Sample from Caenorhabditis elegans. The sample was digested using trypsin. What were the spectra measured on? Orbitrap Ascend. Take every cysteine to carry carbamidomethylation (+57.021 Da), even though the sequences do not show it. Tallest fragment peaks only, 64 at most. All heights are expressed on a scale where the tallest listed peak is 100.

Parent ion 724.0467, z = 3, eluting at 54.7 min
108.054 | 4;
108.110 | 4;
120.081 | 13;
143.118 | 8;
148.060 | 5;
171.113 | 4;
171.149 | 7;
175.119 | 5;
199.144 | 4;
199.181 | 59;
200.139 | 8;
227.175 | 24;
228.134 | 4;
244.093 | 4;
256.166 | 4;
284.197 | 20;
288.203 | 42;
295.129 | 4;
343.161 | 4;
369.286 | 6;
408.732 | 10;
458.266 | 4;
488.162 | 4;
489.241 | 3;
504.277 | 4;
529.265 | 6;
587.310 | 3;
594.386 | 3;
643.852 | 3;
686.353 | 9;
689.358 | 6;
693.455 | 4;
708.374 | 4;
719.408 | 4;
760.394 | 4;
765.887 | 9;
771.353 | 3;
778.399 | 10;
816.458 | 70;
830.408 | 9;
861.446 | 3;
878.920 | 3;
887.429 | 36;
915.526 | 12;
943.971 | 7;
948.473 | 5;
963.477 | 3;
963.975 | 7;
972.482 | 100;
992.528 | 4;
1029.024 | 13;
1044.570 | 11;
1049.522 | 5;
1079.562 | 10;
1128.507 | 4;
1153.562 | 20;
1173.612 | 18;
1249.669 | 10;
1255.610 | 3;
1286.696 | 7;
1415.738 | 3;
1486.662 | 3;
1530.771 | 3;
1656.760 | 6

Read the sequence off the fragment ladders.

The precursor appears at m/z 724.0467 with charge 3+; its neutral mass is 2169.118 Da.

y fragments, read from the C-terminus, starting with one water and one proton (19.018):
y1 175.119: +156.101 = R
y2 288.203: +113.084 = L/I
y4 504.277: +216.074 = a mass that would fit D + T, or E + S
y6 719.408: +215.131 = a mass that would fit K + S
y7 816.458: +97.050 = P
y8 915.526: +99.068 = V
y9 1044.570: +129.044 = E
y10 1173.612: +129.042 = E
y11 1286.696: +113.084 = L/I
y12 1415.738: +129.042 = E
y13 1530.771: +115.033 = D
How far from the last y ion to MH+? 639.35 = a gap, not read here

b series, read from the N-terminus, beginning at a proton (1.007):
b2 227.175: +226.168 = maybe L/I + L/I
b3 284.197: +57.022 = G
b? 1255.610: +971.413 = a gap, not read here

b 284.197 plus y 1530.771 differs from the neutral mass plus two protons by 356.16 = a gap, not read here

Result: [226.168]G[356.16]DELEEVP[215.131][216.074]LR, incomplete where a mass is shown. Leu and Ile weigh the same, so both are written L.

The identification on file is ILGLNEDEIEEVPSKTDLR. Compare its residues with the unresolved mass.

IL accounts for the 226.168 gap (calc. 226.168).
LNE accounts for the 356.16 gap (calc. 356.170).
SK accounts for the 215.131 gap (calc. 215.127).
TD accounts for the 216.074 gap (calc. 216.075).
Its calculated mass is 2169.116 Da, and the precursor gives 2169.118.

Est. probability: 0.99
What each peak is: y1 +R (175.119) | y2 +L (288.203) | y4 +TD (504.277) | y6 +SK (719.408) | y7 +P (816.458) | y7++ (408.732) | y8 +V (915.526) | y8++ (458.266) | y9 +E (1044.570) | y10 +E (1173.612) | y10++ (587.310) | y11 +I (1286.696) | y11++ (643.852) | y12 +E (1415.738) | y12++ (708.374) | y13 +D (1530.771) | y13++ (765.887) | y14++ +E (830.408) | y15++ +N (887.429) | y16++ +L (943.971) | y17++ +G (972.482) | y18++ +L (1029.024) | y18+++ (686.353) | b2 +IL (227.175) | b3 +G (284.197) | b11 (1255.610) | y15-NH3++ (878.920) | y17-H2O++ (963.477) | y17-NH3++ (963.975) | a2 (199.181) | int LG-CO (143.118) | int LG (171.113) | int LN-CO (200.139) | int LN (228.134) | int NE (244.093) | int NEDE (488.162) | int PSKTD (529.265)